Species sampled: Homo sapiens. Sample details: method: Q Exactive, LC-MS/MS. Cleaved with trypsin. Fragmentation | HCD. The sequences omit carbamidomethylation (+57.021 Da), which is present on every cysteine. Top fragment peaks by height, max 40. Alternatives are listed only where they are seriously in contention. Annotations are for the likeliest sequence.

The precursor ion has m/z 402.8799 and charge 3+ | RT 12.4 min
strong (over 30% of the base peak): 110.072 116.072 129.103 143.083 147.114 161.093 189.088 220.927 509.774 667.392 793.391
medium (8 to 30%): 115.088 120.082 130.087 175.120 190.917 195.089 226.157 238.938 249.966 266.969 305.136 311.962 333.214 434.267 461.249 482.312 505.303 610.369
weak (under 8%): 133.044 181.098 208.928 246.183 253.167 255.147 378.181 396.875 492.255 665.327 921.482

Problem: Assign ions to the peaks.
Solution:
ion	m/z
y1 +K	147.114
y2 +V	246.183
y3 +S	333.214
y4 +T	434.267
y5 +A	505.303
y6 +C	665.327
y8 +GA	793.391
y9 +K	921.482
y9++	461.249
y10++ +P	509.774
b2 +ST	189.088
y1-H2O	129.103
y1-NH3	130.087
b8-H2O++	378.181
a2	161.093
precursor-H2O+++	396.875
immonium C(cam)	133.044

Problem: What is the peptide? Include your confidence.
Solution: {"STPKGACATSVK": "very strong, 99%"}